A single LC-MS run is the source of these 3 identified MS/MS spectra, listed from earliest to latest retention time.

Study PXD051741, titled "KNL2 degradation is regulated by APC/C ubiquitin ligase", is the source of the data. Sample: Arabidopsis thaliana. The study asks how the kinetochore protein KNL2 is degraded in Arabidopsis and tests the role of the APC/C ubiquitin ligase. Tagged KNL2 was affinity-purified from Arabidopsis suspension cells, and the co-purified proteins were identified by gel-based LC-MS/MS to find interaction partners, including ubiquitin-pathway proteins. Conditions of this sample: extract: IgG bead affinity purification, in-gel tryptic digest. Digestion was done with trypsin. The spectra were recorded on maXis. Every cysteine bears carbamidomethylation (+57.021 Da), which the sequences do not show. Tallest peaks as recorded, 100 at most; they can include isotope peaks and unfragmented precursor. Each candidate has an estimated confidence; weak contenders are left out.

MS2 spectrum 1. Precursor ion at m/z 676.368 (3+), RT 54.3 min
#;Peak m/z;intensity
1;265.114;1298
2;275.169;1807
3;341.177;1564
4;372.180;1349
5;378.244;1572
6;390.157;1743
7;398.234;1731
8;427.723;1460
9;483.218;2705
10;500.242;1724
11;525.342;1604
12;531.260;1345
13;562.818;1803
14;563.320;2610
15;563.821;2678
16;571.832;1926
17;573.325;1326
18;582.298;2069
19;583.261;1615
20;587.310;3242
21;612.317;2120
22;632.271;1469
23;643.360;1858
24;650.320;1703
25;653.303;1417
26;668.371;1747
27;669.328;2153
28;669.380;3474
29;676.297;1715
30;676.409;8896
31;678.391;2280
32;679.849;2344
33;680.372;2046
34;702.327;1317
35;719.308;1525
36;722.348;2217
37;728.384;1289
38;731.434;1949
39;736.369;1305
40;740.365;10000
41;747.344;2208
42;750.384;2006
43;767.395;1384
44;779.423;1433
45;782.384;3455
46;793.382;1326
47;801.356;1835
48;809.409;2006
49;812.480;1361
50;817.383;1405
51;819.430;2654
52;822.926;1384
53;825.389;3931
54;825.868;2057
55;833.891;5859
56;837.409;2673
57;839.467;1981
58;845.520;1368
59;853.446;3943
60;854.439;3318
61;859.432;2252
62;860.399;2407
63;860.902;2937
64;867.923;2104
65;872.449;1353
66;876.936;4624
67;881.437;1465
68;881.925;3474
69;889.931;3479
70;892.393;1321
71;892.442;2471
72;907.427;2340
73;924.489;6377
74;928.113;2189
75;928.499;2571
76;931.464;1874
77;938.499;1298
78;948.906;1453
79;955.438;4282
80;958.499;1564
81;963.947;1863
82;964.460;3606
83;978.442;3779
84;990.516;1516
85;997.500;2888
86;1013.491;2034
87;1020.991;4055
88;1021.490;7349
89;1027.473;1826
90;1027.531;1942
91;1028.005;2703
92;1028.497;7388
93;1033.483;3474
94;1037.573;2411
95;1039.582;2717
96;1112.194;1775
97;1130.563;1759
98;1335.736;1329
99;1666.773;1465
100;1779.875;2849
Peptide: LIYTNSGGAILALAENAAHK (confidence 90%)
Theoretical neutral mass: 2026.0847 Da
Share of listed intensity explained: 18%
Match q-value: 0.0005
Observed mass: 2026.082 Da
Ions assigned:
y6: 669.328
y7: 740.365
y8: 853.446
y9: 924.489
y10: 1037.573
y14: 1335.736
y14++: 668.371
y17++: 819.430
b10: 990.516
y7-H2O: 722.348
y18-NH3++: 892.442
b5-H2O: 587.310
b9-H2O: 859.432
b9-NH3: 860.399

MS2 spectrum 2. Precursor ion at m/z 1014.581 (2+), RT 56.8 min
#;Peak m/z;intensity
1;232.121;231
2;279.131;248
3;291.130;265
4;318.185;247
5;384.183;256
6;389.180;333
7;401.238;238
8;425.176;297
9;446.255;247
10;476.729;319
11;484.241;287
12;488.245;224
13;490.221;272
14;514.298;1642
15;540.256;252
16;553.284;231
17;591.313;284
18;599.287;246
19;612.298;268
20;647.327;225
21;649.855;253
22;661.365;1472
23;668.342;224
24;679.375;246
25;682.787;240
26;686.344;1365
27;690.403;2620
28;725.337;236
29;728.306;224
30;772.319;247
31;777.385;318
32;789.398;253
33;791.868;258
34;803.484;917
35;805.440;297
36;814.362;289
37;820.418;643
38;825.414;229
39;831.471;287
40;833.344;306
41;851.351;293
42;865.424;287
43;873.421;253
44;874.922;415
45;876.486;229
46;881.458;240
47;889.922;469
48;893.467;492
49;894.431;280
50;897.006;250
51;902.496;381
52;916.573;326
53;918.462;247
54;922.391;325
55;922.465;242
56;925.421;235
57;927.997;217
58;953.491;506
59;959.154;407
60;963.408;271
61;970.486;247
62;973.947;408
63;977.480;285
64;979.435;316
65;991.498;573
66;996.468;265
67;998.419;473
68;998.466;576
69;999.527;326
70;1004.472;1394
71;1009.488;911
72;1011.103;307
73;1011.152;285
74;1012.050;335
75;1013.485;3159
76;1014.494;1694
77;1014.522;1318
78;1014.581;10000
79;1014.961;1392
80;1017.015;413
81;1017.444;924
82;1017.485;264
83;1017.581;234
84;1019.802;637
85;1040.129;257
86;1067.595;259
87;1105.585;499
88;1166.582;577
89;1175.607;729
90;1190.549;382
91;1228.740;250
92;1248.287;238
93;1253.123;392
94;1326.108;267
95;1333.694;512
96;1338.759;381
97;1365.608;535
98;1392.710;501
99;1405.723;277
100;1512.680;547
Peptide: NTSPLTSVQALILPPAHLR (confidence 90%)
Theoretical neutral mass: 2027.1528 Da
Share of listed intensity explained: 26%
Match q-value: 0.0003
Observed mass: 2027.147 Da
Ions assigned:
y6: 690.403
y7: 803.484
y8: 916.573
y11: 1228.740
b10: 999.527
b13: 1338.759
parent++: 1014.581
Apparently also in the isolation window: YNTAGGEGTALCGIFPEIR [z=2] - y4 514.298, y5 661.365, y7 831.471, b9 851.351, b10 922.391, y8 991.498, y12 1333.694, b14 1365.608, b15 1512.680

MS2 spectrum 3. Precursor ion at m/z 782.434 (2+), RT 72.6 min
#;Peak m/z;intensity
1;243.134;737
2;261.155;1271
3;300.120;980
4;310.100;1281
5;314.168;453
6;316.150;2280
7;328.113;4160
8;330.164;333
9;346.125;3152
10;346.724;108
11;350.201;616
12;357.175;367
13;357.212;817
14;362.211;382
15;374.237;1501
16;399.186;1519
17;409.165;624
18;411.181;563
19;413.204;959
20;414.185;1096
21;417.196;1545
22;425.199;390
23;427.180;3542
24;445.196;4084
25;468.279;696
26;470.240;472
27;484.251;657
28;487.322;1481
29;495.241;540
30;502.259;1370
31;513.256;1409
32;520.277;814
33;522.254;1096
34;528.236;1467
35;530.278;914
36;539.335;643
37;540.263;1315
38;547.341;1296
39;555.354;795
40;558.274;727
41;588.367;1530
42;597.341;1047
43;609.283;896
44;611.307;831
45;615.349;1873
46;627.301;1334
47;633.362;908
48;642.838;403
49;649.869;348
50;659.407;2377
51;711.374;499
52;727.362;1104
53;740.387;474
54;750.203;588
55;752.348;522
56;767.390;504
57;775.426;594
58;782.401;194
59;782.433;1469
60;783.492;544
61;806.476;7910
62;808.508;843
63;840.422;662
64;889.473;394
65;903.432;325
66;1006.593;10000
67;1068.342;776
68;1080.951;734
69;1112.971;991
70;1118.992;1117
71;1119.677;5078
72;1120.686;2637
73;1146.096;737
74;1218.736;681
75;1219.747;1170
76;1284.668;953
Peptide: ESEVLSLFATIINK (confidence 99%)
Theoretical neutral mass: 1562.8556 Da
Share of listed intensity explained: 59%
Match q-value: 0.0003
Observed mass: 1562.853 Da
Ions assigned:
y2: 261.155
y3: 374.237
y4: 487.322
y5: 588.367
y6: 659.407
y7: 806.476
y9: 1006.593
y10: 1119.677
y11: 1218.736
b3: 346.125
b4: 445.196
b5: 558.274
y3-NH3: 357.212
b3-H2O: 328.113
b4-H2O: 427.180
b5-H2O: 540.263
b6-H2O: 627.301
b7-H2O: 740.387
a4: 417.196
a5: 530.278
parent++: 782.433
SEV internal: 316.150
y10 iso1: 1120.686